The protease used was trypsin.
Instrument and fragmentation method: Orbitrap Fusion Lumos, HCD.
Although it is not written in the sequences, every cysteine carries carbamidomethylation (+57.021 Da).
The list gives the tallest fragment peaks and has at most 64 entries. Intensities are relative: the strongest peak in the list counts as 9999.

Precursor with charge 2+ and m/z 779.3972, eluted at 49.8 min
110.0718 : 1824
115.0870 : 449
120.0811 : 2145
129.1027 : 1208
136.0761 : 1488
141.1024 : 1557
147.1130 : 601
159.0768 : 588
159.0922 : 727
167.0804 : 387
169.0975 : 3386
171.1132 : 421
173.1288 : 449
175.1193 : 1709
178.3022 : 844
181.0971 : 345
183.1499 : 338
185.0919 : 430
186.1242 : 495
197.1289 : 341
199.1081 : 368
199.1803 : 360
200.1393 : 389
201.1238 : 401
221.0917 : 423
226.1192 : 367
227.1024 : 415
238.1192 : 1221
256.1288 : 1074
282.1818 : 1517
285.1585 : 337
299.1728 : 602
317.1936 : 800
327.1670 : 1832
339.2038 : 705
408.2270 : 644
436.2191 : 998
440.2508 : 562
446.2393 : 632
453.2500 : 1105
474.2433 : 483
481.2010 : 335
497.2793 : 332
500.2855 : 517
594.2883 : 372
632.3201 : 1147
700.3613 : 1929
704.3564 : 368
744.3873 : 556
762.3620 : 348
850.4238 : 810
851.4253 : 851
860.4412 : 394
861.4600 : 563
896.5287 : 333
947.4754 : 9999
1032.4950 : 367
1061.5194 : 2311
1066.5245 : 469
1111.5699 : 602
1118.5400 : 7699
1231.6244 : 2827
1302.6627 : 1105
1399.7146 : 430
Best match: ASPALGNPAFWEAAR [99%]
PTMs: none
Calculated mass: 1556.7736 Da
Explained intensity: 75%
Bonds covered: 11 of 14
Fragment annotation: 120.0811: Imm-F, 141.1024: PA-CO internal, 159.0768: b(2), 159.0922: Imm-W, 167.0804: SP-H2O internal, 169.0975: PA internal, 171.1132: LG internal, 175.1193: y(1), 185.0919: SP internal, 238.1192: b(3)-H2O, 256.1288: b(3), 282.1818: PAL internal, 285.1585: LGN internal, 299.1728: a(4), 317.1936: y(3), 327.1670: b(4), 339.2038: PALG internal, 440.2508: b(5), 446.2393: y(4), 453.2500: PALGN internal, 474.2433: y(8)^2, 594.2883: b(7)-NH3, 632.3201: y(5), 700.3613: y(13)^2, 762.3620: y(6)-NH3, 850.4238: y(7), 851.4253: y(7) iso1, 947.4754: y(8), 1061.5194: y(9), 1118.5400: y(10), 1231.6244: y(11), 1302.6627: y(12), 1399.7146: y(13)